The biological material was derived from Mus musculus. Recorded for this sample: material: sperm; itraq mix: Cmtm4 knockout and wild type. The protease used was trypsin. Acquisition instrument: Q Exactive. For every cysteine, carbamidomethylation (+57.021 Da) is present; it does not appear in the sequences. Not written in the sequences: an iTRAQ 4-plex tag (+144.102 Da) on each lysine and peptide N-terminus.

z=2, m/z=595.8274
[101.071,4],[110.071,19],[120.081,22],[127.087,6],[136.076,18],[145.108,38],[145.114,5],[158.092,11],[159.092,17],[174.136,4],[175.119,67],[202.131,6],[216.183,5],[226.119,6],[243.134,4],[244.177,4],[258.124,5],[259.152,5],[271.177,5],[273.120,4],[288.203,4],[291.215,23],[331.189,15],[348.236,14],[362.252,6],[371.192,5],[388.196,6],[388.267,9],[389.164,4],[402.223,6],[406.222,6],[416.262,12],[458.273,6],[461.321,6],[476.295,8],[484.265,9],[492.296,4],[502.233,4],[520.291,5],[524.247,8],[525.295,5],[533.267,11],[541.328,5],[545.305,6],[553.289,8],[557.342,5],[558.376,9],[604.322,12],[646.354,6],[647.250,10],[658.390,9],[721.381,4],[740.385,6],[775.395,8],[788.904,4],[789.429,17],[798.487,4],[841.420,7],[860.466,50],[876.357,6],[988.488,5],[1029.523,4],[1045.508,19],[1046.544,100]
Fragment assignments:
175.12 y1 +R
288.20 y2 +I
416.26 y3 +Q
545.31 y4 +E
658.39 y5 +L
789.43 y6 +M
860.47 y7 +A
331.19 b1 +W
402.22 b2 +A
533.27 b3 +M
646.35 b4 +L
775.40 b5 +E
158.09 y1-NH3
271.18 y2-NH3
371.19 int. LEQ
502.23 int. MLEQ
101.07 immonium Q
159.09 immonium W
145.11 whole tag
Best match: WAMLEQIR (confidence 0.99)
Modified residues: only the fixed ones | Elemental formula: C51[13C]3H87N14[15N]O13S | Precursor mass error: +0.3 ppm | Intensity explained: 40% | Protein: Dual E2 ubiquitin-conjugating enzyme/E3 ubiquitin-protein ligase BIRC6 (Birc6, O88738) | Stretches of unproven order: none